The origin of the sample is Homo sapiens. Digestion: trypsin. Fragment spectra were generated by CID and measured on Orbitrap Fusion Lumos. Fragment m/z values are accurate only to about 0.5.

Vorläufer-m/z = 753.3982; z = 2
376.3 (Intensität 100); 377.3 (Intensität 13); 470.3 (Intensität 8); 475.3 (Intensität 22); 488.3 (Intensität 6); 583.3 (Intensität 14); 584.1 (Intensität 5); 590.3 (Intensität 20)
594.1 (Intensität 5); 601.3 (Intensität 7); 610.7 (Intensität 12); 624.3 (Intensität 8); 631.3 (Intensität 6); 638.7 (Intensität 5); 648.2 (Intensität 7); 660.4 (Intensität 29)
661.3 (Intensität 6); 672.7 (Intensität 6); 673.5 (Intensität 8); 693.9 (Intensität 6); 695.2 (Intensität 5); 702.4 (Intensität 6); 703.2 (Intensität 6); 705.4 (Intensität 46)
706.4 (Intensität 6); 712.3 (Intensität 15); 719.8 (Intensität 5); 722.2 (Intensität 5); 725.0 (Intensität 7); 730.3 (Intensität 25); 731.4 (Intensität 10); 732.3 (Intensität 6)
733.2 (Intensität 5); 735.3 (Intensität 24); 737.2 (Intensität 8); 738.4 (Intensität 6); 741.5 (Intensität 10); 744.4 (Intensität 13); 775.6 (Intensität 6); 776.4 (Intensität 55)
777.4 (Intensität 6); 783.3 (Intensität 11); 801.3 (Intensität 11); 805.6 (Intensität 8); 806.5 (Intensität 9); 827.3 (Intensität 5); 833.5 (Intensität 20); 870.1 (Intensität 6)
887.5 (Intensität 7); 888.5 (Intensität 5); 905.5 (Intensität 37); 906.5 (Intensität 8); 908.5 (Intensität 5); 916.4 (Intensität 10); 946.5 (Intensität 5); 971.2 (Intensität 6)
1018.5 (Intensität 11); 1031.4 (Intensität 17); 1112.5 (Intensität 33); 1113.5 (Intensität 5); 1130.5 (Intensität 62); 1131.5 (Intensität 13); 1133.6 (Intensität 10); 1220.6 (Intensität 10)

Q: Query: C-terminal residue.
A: Lysine, K.

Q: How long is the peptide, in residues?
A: A total of 12 residues.

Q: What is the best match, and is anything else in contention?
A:
1. SVVSDLEADDVK[TMT6plex], very high

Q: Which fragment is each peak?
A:
376.3: y1 +K[TMT6plex]
475.3: y2 +V
590.3: y3 +D
705.4: y4 +D
776.4: y5 +A
905.5: y6 +E
1018.5: y7 +L
1133.6: y8 +D
1220.6: y9 +S
610.7: y9^2+
660.4: y10^2+ +V
488.3: b5
601.3: b6 +L
730.3: b7 +E
801.3: b8 +A
916.4: b9 +D
1031.4: b10 +D
1130.5: b11 +V
887.5: y6-H2O
470.3: b5-H2O
583.3: b6-H2O
712.3: b7-H2O
783.3: b8-H2O
1112.5: b11-H2O
702.4: a7
744.4: prec-H2O^2+
377.3: y1 isotope
584.1: b6-H2O isotope
706.4: y4 isotope
731.4: b7 isotope
777.4: y5 isotope
906.5: y6 isotope
1113.5: b11-H2O isotope
1131.5: b11 isotope